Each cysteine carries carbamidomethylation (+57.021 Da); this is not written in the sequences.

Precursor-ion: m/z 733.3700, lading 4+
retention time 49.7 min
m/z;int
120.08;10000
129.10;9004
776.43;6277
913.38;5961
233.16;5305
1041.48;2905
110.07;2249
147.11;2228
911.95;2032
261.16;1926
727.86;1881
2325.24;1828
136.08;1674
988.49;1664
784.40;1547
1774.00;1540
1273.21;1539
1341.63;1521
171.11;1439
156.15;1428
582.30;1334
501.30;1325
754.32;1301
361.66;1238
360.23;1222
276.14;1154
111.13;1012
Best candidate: VKGYENGNFVGPTIISNVKPNMTCYK (fairly high, 90%)
Molecular formula: C130H204N34O39S2; Calculated mass: 2929.4466 Da; Matched intensity: 53%; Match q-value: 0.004; Source protein: Methylmalonate-semialdehyde/malonate-semialdehyde dehydrogenase [acylating], mitochondrial (ALDH6A1, Q02252); Protein positions: 390-415; Organism: Homo sapiens; Neutral mass: 2929.451 Da; Order taken from the database: V1-V10, G11-T13, S16-V18, P20-Y25
Explained peaks:
imm. F: 120.08
y1-H2O: 129.10
imm. Y: 136.08
y1: 147.11
y12^2: 727.86
y13^2: 784.40
y16^2: 911.95
y7: 913.38
y8: 1041.48
y11: 1341.63

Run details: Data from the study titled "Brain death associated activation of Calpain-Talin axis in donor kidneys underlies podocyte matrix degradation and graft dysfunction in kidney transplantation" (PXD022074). Sample source (organism): Homo sapiens. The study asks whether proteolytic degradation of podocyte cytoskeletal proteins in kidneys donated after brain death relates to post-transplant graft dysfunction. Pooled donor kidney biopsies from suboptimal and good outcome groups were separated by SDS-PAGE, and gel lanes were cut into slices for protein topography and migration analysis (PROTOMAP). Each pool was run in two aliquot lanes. The digesting enzyme was trypsin. Instrument used: Q Exactive HF.